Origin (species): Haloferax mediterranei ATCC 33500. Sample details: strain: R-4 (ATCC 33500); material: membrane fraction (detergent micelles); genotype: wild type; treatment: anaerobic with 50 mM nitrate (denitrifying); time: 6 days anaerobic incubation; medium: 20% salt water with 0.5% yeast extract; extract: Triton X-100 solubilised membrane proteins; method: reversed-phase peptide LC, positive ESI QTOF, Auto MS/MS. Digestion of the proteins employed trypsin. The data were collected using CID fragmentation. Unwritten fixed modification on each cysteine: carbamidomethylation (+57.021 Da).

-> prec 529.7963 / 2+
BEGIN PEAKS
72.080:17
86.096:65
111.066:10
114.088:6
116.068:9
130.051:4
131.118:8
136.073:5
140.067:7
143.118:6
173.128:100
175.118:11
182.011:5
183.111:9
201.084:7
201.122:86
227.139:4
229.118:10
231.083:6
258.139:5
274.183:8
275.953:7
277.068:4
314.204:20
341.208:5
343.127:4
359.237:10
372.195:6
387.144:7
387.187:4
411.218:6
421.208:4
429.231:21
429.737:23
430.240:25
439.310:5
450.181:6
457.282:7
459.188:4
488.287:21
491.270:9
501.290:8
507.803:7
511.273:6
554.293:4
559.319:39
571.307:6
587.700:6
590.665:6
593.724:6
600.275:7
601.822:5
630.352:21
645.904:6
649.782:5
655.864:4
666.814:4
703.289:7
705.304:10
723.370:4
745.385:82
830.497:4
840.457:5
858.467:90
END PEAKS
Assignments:
- 175.118: y1 +R
- 359.237: y3 +AI
- 488.287: y4 +E
- 559.319: y5 +A
- 630.352: y6 +A
- 745.385: y7 +D
- 858.467: y8 +L
- 429.737: y8²⁺
- 201.122: b2 +SL
- 314.204: b3 +L
- 429.231: b4 +D
- 571.307: b6 +AA
- 840.457: y8-H2O
- 183.111: b2-H2O
- 411.218: b4-H2O
- 173.128: a2
- 201.084: int. AE
- 229.118: int. LD
- 86.096: immonium L/I
- 430.240: y8²⁺ iso1
Call: SLLDAAEAIR
Conf.: 99%
Theoretical neutral mass: 1057.5768 Da
Error: +1.2 ppm
Bond coverage: 7 of 9
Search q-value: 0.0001
Protein match: DNA-binding protein (HFX_2883, I3R8J3)
Position in protein: 352-361
Taxon: Haloferax mediterranei
Precursor neutral mass: 1057.578 Da
Residues whose order the peaks leave open: S1-L2, A8-I9